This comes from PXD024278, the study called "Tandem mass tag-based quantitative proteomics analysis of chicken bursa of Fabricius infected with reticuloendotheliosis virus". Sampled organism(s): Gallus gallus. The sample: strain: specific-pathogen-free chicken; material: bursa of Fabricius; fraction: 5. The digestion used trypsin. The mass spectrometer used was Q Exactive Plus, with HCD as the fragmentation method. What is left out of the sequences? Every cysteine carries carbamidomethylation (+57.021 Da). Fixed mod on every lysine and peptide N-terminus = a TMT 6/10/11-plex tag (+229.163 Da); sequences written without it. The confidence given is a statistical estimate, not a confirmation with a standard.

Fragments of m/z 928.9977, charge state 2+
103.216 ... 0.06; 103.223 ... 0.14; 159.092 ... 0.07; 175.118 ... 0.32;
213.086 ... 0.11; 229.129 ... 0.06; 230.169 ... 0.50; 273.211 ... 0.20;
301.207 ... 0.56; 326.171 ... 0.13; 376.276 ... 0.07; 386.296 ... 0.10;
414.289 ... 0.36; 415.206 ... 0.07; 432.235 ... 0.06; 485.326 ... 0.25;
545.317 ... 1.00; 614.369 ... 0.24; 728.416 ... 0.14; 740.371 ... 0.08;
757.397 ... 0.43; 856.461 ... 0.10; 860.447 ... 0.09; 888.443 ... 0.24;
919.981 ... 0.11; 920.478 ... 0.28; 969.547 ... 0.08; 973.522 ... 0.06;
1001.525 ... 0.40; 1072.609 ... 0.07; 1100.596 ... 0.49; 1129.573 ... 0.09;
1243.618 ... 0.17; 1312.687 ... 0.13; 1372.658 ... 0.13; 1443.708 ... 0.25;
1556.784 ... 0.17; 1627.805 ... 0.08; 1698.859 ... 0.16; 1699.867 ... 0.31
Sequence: ALAENCLVPDLWAR
Confidence: high
PTMs: only the fixed ones
Formula: C80[13C]4H134N21[15N]O23S
Error: -0.5 ppm
Protein: Spliceosome associated factor 3, U4/U6 recycling protein (SART3, A0A8V0ZQW6)
Location: 309-322
Observed mass: 1855.981 Da
What each peak is: 175.118 is y1 +R; 432.235 is y3 +WA; 545.317 is y4 +L; 757.397 is y6 +PD; 856.461 is y7 +V; 969.547 is y8 +L; 1129.573 is y9 +C; 1243.618 is y10 +N; 1372.658 is y11 +E; 1443.708 is y12 +A; 1556.784 is y13 +L; 301.207 is b1 +A; 414.289 is b2 +L; 485.326 is b3 +A; 614.369 is b4 +E; 728.416 is b5 +N; 888.443 is b6 +C; 1001.525 is b7 +L; 1100.596 is b8 +V; 1312.687 is b10 +PD; 229.129 is y2-NH3; 415.206 is y3-NH3; 740.371 is y6-NH3; 273.211 is a1; 386.296 is a2; 860.447 is a6; 919.981 is parent-H2O++; 920.478 is parent-NH3++; 213.086 is PD internal; 326.171 is PDL internal; 159.092 is imm. W; 230.169 is cleaved tag